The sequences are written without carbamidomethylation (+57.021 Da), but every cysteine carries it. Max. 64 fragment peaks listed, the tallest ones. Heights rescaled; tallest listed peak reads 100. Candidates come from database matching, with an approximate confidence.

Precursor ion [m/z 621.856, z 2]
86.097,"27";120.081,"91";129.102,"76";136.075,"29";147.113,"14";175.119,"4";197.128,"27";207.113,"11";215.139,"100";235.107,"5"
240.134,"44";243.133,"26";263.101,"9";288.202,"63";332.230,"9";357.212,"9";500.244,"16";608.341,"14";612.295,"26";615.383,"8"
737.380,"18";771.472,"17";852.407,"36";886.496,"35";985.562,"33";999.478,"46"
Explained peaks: {"y1": 175.119, "y2": 288.202, "y5": 615.383, "y7": 771.472, "y8": 886.496, "y9": 985.562, "b3": 357.212, "b2-H2O": 240.134, "imm(L/I)": 86.097}
Proposed sequence: EKVDGVVIDLR
Estimated probability: 0.99
Next best: none
PTMs: none
Formula: C54H95N15O18
Intensity explained: 30%
Cleavages seen: 6 of 10
Source protein: Tail-specific protease prc (prc, Q88M55)
Precursor neutral mass: 1241.697 Da
Order taken from the database: E1-K2, G5-V6, V7-D9
Looks chimeric with: ELFDEFEGKK, 2+, precursor 621.30. Ions: y1 147.113, b2 243.133, y3 332.230, y5 608.341, y6 737.380, y7 852.407, y8 999.478

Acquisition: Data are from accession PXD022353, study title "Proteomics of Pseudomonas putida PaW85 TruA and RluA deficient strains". Sample source (organism): Pseudomonas putida KT2440. Sample details: strain: PaW85 (KT2440 isogenic); material: whole cells; genotype: truA deletion; medium: M9 glucose + casamino acids; time: mid-log phase. Cleaved with trypsin. Instrument for these spectra: LTQ Orbitrap XL.